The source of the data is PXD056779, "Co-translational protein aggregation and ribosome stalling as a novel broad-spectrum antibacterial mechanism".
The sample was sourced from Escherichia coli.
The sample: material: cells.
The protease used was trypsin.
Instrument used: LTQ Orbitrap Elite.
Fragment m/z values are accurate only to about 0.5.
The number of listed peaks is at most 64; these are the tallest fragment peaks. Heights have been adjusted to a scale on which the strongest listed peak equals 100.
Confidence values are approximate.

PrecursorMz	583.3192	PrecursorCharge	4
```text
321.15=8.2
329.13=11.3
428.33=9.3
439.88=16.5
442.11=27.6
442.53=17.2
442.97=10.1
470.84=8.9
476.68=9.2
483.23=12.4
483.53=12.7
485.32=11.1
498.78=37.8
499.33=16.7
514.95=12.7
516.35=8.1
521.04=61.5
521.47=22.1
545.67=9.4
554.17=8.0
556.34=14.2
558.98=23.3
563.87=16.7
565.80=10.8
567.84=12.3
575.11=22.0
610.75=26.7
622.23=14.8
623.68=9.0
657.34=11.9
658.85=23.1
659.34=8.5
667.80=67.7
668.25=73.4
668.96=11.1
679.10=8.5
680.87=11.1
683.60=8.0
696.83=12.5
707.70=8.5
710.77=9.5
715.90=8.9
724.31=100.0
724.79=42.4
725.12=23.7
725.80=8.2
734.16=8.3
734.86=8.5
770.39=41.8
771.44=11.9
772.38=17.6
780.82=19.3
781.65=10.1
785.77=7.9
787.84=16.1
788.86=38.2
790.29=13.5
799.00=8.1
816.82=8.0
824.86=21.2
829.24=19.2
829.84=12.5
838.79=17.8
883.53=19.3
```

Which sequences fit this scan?
SLKNVDIILNAQTTEVKGDGSK
Confidence: 99%

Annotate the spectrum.
y12(2+) (610.75) | y13(2+) (667.80) | y14(2+) (724.31) | y15(2+) (780.82) | y15(3+) (521.04) | b6 (657.34) | b7 (770.39) | b8 (883.53) | b9(2+) (498.78) | b7 M+1 (771.44)

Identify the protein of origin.
Alkyl hydroperoxide reductase subunit F (ahpF, P35340), residues 402 to 423.

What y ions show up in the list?
y12, y13, y14 and y15.

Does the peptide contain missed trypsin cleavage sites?
2; cleavage was missed after K3 and K17.